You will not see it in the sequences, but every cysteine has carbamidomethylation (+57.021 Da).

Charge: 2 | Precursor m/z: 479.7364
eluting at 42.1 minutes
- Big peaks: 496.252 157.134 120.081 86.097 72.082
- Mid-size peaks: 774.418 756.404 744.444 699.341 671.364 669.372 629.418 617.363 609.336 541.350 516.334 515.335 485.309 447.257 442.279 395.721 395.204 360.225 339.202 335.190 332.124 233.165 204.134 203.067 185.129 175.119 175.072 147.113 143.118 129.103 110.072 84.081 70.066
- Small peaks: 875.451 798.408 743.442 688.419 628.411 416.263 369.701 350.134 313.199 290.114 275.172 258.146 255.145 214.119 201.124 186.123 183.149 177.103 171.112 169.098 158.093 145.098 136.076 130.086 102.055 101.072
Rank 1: DSFLTGYR - 99%
Calculated monoisotopic mass: 957.4556 Da; Explained intensity: 43%; Protein: Metalloprotease (FRAAL5601, Q0RE77); Location: 276-283; Order not fixed by the main ion series: D1-S2, G6-Y7
Assigned peaks: 86.097 = imm L/I | 120.081 = imm F | 136.076 = imm Y | 158.093 = y1-NH3 | 175.072 = a2 | 175.119 = y1 | 203.067 = b2 | 332.124 = b3-H2O | 350.134 = b3 | 369.701 = y6-H2O++ | 395.204 = y3 | 496.252 = y4 | 609.336 = y5 | 756.404 = y6
Probable co-eluting peptide: GGVDLVQLR (2+), giving 214.119 = b3 | 416.263 = y3 | 628.411 = y5 | 743.442 = y6

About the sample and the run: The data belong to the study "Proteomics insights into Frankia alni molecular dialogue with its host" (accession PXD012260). The sample was sourced from Frankia alni ACN14a. Conditions of this sample: strain: ACN14a. Proteolytic enzyme: trypsin. These spectra were measured on Q Exactive.